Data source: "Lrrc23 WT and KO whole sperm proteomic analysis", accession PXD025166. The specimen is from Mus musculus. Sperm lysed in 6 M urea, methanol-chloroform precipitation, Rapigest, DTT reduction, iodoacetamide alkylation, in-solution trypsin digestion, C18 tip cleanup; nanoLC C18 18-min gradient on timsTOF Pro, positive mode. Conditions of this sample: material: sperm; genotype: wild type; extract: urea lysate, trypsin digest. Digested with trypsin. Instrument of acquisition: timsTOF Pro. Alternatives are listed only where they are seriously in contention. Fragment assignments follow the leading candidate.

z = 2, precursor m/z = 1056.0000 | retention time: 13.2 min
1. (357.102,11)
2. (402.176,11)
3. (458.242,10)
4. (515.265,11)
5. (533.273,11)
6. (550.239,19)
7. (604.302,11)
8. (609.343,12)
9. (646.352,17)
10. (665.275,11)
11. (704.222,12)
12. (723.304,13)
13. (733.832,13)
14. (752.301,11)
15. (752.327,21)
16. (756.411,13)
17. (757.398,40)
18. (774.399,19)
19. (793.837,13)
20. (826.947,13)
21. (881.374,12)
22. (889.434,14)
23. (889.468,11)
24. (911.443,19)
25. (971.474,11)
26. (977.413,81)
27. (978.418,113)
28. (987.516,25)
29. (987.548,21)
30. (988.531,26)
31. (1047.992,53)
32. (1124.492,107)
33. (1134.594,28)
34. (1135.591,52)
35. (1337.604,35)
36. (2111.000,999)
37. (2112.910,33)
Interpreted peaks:
  550.239 y5
  665.275 y6
  752.301 y7
  977.413 y9
  1124.492 y10
  1337.604 y12
  533.273 b5
  646.352 b6
  774.399 b7
  987.516 b9
  1134.594 b10
  515.265 b5-H2O
  756.411 b7-H2O
  757.398 b7-NH3
  2111.000 precursor
  458.242 NVFP internal
Ranking:
#1 IGNFTIQNVFPQSDGD[Carbamidomethyl]SSK (very low)